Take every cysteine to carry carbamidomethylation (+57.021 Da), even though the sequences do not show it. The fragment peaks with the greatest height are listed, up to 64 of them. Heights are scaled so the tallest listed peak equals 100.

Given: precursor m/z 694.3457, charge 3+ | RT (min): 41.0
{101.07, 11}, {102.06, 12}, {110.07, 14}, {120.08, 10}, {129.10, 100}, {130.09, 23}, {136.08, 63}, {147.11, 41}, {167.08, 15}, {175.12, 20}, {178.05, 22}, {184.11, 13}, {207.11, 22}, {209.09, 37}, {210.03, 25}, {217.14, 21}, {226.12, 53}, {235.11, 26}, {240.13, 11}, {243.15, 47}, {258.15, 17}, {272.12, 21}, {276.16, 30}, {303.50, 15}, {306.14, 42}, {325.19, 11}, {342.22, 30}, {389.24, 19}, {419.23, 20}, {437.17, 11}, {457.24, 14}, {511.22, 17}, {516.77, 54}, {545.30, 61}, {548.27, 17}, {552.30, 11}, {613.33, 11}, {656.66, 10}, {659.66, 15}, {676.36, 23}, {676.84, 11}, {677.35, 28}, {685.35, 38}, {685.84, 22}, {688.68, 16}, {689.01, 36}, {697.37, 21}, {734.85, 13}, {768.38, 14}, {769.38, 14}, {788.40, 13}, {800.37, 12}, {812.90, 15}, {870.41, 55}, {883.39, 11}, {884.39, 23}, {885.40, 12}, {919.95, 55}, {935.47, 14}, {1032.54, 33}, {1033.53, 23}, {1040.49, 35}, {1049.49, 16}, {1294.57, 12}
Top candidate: NKVDGVYSADPFKDPTAEK [firm, 99%]
Calculated monoisotopic mass: 2080.0113 Da
Bond coverage: 9 of 18
Source protein: Uridylate kinase (pyrH, A0ABT6TH71)
Residues: 163-181
Neutral mass: 2080.015 Da
Order taken from the database: N1-K2, G5-V6, Y7-D10, F12-D14, P15-A17
Identified fragments:
{101.07, 11} = n/a, {102.06, 12} = imm. E, {110.07, 14} = n/a, {120.08, 10} = imm. F, {129.10, 100} = y1-H2O, {130.09, 23} = y1-NH3, {136.08, 63} = imm. Y, {147.11, 41} = y1, {167.08, 15} = n/a, {175.12, 20} = n/a, {178.05, 22} = n/a, {184.11, 13} = n/a, {207.11, 22} = n/a, {209.09, 37} = n/a, {210.03, 25} = n/a, {217.14, 21} = n/a, {226.12, 53} = b2-NH3, {235.11, 26} = n/a, {240.13, 11} = n/a, {243.15, 47} = b2, {258.15, 17} = y2-H2O, {272.12, 21} = VDG internal, {276.16, 30} = y2, {303.50, 15} = n/a, {306.14, 42} = n/a, {325.19, 11} = b3-NH3, {342.22, 30} = b3, {389.24, 19} = n/a, {419.23, 20} = n/a, {437.17, 11} = YSAD internal, {457.24, 14} = b4, {511.22, 17} = n/a, {516.77, 54} = y9²⁺, {545.30, 61} = y5, {548.27, 17} = n/a, {552.30, 11} = n/a, {613.33, 11} = b6, {656.66, 10} = n/a, {659.66, 15} = n/a, {676.36, 23} = n/a, {676.84, 11} = n/a, {677.35, 28} = n/a, {685.35, 38} = n/a, {685.84, 22} = n/a, {688.68, 16} = precursor-NH3³⁺, {689.01, 36} = n/a, {697.37, 21} = n/a, {734.85, 13} = y13²⁺, {768.38, 14} = n/a, {769.38, 14} = n/a, {788.40, 13} = n/a, {800.37, 12} = n/a, {812.90, 15} = y15²⁺, {870.41, 55} = y16²⁺, {883.39, 11} = n/a, {884.39, 23} = n/a, {885.40, 12} = n/a, {919.95, 55} = y17²⁺, {935.47, 14} = y8, {1032.54, 33} = y9, {1033.53, 23} = n/a, {1040.49, 35} = n/a, {1049.49, 16} = b10, {1294.57, 12} = n/a

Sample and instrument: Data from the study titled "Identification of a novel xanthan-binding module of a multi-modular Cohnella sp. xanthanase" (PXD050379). Taxon: Cohnella sp. Sample details: strain: 56 VKM B-36720; genome: JAZDQE000000000; material: culture supernatant (secretome); extract: in-gel tryptic digest. Protease: trypsin. Instrument: Q Exactive HF, HCD.